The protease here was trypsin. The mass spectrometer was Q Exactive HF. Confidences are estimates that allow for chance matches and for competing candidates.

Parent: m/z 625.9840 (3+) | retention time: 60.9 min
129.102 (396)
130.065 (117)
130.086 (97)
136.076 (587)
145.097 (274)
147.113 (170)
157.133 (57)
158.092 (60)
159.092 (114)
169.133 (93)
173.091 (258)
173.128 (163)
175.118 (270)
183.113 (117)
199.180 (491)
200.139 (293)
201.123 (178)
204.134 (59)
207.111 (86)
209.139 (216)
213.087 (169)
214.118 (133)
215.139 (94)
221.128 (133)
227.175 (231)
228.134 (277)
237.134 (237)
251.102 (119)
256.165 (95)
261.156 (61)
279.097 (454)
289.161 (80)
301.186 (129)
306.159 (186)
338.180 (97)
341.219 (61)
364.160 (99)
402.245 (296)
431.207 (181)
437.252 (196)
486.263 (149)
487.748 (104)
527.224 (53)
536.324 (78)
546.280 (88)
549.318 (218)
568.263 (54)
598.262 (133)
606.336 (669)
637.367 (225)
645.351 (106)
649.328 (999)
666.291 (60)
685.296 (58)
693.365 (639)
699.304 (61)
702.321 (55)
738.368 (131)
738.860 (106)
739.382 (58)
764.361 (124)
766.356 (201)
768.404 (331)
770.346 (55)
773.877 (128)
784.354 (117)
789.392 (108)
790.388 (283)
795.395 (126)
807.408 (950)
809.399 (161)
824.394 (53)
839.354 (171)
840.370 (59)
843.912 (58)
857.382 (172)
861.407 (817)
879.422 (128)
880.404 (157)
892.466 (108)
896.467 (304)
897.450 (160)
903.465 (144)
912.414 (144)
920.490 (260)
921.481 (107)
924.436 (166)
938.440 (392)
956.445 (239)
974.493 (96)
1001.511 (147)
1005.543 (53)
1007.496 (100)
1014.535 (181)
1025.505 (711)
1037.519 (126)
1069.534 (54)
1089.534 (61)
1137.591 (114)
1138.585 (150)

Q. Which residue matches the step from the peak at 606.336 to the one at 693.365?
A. Delta = 87.029; match: serine (S) (residue mass 87.032).

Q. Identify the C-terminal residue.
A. R = arginine.

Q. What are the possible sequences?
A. {"ATPEHYASVLNSGFLNR": "confident, 99%"}

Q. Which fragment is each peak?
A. imm. Y (136.076) | a2 (145.097) | y1-NH3 (158.092) | b2 (173.091) | y1 (175.118) | y2 (289.161) | y6-H2O++ (338.180) | int(PEH) (364.160) | y3 (402.245) | int(PEHY) (527.224) | y4 (549.318) | int(PEHYA) (598.262) | y5 (606.336) | int(PEHYAS) (685.296) | y6 (693.365) | b6 (699.304) | y13++ (739.382) | b7 (770.346) | y7-H2O (789.392) | y7-NH3 (790.388) | y14-NH3++ (795.395) | y7 (807.408) | y15-NH3++ (843.912) | b8 (857.382) | y8-NH3 (903.465) | y8 (920.490) | b9-H2O (938.440) | b9 (956.445) | b10 (1069.534)
Probable co-eluting peptide: YDLPDPDVYR (2+, m/z 626.79): b2 (279.097) | y3 (437.252) | y5 (649.328) | y7 (861.407) | y8 (974.493)